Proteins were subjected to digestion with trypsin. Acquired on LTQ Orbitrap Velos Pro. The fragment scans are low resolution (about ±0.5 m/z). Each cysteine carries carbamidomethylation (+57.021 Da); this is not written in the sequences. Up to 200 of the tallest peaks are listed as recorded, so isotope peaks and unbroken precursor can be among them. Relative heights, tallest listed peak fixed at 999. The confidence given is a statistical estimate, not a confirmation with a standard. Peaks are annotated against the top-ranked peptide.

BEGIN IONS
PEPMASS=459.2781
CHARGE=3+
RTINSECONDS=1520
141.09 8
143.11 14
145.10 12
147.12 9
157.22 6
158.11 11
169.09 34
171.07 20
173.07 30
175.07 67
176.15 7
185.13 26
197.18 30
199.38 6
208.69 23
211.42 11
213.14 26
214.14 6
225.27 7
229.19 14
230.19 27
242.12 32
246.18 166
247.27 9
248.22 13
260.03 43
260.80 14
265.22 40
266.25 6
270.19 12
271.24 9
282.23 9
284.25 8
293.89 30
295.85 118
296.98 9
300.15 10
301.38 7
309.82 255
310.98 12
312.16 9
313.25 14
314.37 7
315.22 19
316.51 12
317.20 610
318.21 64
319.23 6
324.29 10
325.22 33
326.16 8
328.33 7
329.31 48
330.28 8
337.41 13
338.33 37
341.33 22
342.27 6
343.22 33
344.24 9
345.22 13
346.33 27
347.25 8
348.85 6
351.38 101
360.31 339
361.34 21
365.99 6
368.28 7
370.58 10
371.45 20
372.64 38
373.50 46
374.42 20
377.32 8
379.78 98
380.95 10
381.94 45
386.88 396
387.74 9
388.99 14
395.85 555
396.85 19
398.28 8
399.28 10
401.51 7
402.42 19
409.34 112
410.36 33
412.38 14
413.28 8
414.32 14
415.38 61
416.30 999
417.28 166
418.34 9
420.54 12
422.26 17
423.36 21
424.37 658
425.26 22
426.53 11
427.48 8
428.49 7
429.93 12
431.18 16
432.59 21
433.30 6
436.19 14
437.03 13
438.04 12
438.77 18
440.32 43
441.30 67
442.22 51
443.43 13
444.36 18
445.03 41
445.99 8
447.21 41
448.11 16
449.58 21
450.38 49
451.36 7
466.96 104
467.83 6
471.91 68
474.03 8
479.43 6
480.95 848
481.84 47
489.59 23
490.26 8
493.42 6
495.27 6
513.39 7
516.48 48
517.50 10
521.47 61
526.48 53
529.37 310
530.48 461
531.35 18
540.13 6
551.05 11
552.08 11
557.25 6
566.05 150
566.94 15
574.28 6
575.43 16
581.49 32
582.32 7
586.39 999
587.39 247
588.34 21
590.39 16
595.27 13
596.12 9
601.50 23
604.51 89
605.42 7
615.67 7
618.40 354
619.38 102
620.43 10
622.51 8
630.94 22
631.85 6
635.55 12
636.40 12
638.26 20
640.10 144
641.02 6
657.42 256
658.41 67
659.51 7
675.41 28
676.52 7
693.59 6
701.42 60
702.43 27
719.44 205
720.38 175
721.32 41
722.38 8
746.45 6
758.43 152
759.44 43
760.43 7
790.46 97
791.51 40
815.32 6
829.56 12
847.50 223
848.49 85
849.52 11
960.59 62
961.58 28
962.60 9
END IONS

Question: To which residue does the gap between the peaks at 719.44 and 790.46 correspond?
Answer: gap=71.02; residue=alanine (A); residue mass=71.04

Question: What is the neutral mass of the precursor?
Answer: With 1.00728 as the proton mass, (m/z − 1.00728) × 3 = 1374.812 Da.

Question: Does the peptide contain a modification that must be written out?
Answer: No modification to report.

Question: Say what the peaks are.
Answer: {"175.07": "y1", "246.18": "y2", "317.20": "y3", "416.30": "y4", "529.37": "y5", "586.39": "y6", "657.42": "y7", "329.31": "y7++", "758.43": "y8", "379.78": "y8++", "526.48": "y11++", "604.51": "y12++", "640.10": "y13++", "169.09": "b2", "325.22": "b3", "618.40": "b6", "309.82": "b6++", "719.44": "b7", "360.31": "b7++", "790.46": "b8", "395.85": "b8++", "847.50": "b9", "424.37": "b9++", "960.59": "b10", "480.95": "b10++", "530.48": "b11++", "566.05": "b12++", "701.42": "b7-H2O", "351.38": "b7-H2O++", "386.88": "b8-H2O++", "417.28": "y4 iso1", "587.39": "y6 iso1", "619.38": "b6 iso1", "658.41": "y7 iso1", "759.44": "y8 iso1", "791.51": "b8 iso1", "848.49": "b9 iso1", "961.58": "b10 iso1"}

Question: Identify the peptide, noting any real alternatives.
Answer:
1. PARPPVTAGLVAAR: 99%